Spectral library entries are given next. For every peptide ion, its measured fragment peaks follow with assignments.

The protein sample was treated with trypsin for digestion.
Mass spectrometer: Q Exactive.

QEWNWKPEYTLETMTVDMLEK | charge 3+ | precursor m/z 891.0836
101.070	12	a1
102.055	24	E immonium
104.053	32	M immonium
120.081	11	?
129.065	9	?
129.102	66	y1-18
130.086	18	y1-17
132.080	8	?
136.075	56	Y immonium
147.112	31	y1
159.091	100	W immonium
167.081	14	?
170.060	7	?
173.127	8	?
175.118	8	?
187.144	20	internal TL-28
195.075	28	?
197.128	10	internal TL-18
199.106	19	internal PE-28
205.100	7	internal TM-28
212.102	26	?
213.086	33	?
215.138	23	internal TL
227.102	58	internal PE
230.113	43	a2
233.094	19	internal TM
240.097	34	b2-18
241.081	16	b2-17
243.133	18	internal LE
245.131	8	internal ML
247.073	11	internal DM
258.108	45	b2
258.144	19	y2-18
259.122	25	?
273.133	20	internal WN-28
276.155	32	y2
284.101	19	?
298.153	9	?
301.128	38	internal WN
302.098	33	?
316.149	23	internal TVD
389.239	12	y3
390.164	28	internal PEY
427.159	10	b3-17
442.616	13	?
447.189	15	internal MTVD
473.202	12	?
491.212	10	internal PEYT
520.279	45	y4
540.219	17	b4-18
558.227	11	b4
602.307	10	?
635.305	34	y5
726.297	13	b5-18
727.283	43	b5-17
734.369	14	y6
835.417	55	y7
966.454	39	y8
1067.496	56	y9
1178.534	9	y10-18
1196.549	29	y10
1253.613	9	?
1366.710	23	?
2449.263	12	?
Confidence: confident